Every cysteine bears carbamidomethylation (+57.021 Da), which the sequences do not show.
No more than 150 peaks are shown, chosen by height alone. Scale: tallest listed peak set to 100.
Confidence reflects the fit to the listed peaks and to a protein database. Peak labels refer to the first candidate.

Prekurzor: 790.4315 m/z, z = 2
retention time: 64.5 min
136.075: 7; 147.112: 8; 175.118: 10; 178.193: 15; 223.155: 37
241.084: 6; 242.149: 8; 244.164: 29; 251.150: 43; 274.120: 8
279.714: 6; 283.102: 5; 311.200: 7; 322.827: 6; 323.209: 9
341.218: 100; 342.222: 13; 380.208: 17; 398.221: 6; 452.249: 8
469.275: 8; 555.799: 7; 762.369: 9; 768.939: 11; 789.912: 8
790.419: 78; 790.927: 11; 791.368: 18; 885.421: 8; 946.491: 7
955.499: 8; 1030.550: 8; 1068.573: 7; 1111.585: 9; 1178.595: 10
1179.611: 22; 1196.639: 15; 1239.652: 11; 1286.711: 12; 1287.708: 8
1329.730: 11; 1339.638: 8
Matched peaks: y1 (147.11); a2 (223.16); internal LQ (242.15); y2 (244.16); b2 (251.15); y3-H2O (323.21); y3 (341.22); y3+i (342.22); b3-H2O (380.21); b3 (398.22); y4-NH3 (452.25); y4 (469.28); b7 (885.42); b9 (1111.59); b10 (1239.65); y11 (1329.73)
Candidate: HLFENSR[+0.9840]LLQPPK
Match confidence: firm
Mods: citrullination on R7; Theoretical neutral mass: 1578.8518 Da; Precursor error: -2.1 ppm; Neutral mass: 1578.848 Da; Order not shown by the fragments: H1-L2, E4-R7

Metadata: Sample organism: Homo sapiens. Enzyme: trypsin. Note that the instrument was Orbitrap Fusion Lumos.